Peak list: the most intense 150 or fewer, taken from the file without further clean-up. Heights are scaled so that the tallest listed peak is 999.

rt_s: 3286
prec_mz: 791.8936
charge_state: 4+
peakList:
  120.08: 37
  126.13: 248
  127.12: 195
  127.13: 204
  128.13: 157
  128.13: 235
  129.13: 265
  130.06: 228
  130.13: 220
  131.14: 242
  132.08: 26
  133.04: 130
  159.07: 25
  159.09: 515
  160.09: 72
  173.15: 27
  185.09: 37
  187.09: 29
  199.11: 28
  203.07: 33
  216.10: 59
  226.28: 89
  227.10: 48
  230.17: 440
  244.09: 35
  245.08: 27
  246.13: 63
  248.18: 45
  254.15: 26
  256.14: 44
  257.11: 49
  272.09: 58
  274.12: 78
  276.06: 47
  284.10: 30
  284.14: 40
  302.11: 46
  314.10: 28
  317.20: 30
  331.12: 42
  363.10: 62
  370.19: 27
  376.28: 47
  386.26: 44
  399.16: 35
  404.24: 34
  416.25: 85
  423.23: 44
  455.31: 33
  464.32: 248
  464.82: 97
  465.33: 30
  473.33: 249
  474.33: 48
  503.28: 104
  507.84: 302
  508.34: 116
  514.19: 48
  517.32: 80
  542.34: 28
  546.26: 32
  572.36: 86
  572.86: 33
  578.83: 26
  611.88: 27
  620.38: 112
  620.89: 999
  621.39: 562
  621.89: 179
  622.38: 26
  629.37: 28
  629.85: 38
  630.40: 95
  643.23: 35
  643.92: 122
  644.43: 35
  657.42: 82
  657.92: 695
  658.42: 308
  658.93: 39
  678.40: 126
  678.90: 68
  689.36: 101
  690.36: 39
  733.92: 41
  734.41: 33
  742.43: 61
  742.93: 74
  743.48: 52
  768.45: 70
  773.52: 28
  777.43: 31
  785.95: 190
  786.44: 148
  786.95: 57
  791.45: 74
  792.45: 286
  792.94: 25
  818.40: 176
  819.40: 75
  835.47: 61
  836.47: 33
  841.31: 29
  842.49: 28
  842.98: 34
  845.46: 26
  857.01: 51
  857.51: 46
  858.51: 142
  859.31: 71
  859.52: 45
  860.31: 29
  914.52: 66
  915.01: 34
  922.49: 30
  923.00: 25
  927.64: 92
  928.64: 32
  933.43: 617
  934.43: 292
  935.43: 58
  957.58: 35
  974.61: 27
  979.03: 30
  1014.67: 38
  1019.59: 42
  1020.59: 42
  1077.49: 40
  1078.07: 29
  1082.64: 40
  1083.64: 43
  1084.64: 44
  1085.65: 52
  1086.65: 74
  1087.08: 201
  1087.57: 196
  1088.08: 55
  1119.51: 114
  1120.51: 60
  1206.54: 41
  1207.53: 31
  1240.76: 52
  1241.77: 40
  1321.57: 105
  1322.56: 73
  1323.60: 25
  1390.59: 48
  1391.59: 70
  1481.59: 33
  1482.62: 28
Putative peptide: (+229.16)-WSWEDWSDC(+57.02)LSQDPESPK(+229.16)PK(+229.16)
Confidence: 0.99
Modifications: a TMT 6/10/11-plex tag on the N-terminus, carbamidomethylation on C9, a TMT 6/10/11-plex tag on K18 and a TMT 6/10/11-plex tag on K20
Calculated monoisotopic mass: 3163.5529 Da
Intensity explained: 64%
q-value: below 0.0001
Species: Homo sapiens
Neutral mass: 3163.545 Da
Order taken from the database: P17-K18
Explained peaks:
620.89  y7(2+)
933.43  b5
621.39  y7(2+) isotope
159.09  W immonium
230.17  intact tag
507.84  y5(2+)
934.43  b5 isotope
129.13  tag reporter
473.33  y2
126.13  tag reporter
464.32  y4(2+)
131.14  tag reporter
128.13  tag reporter
130.13  tag reporter
127.13  tag reporter
127.12  tag reporter
785.95  y10(2+)
621.89  y7(2+) 2nd isotope
818.40  b4
128.13  tag reporter
786.44  y10(2+) isotope
133.04  C(cam) immonium
678.40  y8(2+)
508.34  y5(2+) isotope
1119.51  b6
1321.57  b8
503.28  b2
689.36  b3
464.82  y4(2+) isotope
927.64  y4
572.36  y6(2+)
416.25  b1
274.12  SW internal
819.40  b4 isotope
742.93  y9(2+) isotope
160.09  W immonium isotope
678.90  y8(2+) isotope
363.10  SDC(+57.02) internal
742.43  y9(2+)
1120.51  b6 isotope
216.10  SQ internal
935.43  b5 2nd isotope
786.95  y10(2+) 2nd isotope
1240.76  y7
227.10  PE internal
474.33  y2 isotope
276.06  DC(+57.02) internal
376.28  y1
302.11  DW internal
331.12  SQD internal
1206.54  b7
733.92  y9-NH3(2+)
1241.77  y7 isotope
690.36  b3 isotope
1014.67  y5
185.09  SP internal
244.09  QD internal
1481.59  b9
203.07  SD internal
455.31  y2-H2O
572.86  y6(2+) isotope
928.64  y4 isotope
777.43  y10-NH3(2+)
922.49  y12(2+)
465.33  y4(2+) 2nd isotope
199.11  PE-CO internal
842.49  y11(2+)
245.08  ED internal
611.88  y7-H2O(2+)
622.38  y7(2+) 3rd isotope

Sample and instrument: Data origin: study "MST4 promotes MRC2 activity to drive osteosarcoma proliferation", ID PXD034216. The sample is from Homo sapiens. Conditions of this sample: strain: SaOS-2; material: osteosarcoma cells; tmt mix: MST4 overexpression and empty vector control, three replicates each. The enzyme used for digestion was trypsin. The peptide ions were fragmented by HCD; the mass spectrometer was Orbitrap Fusion.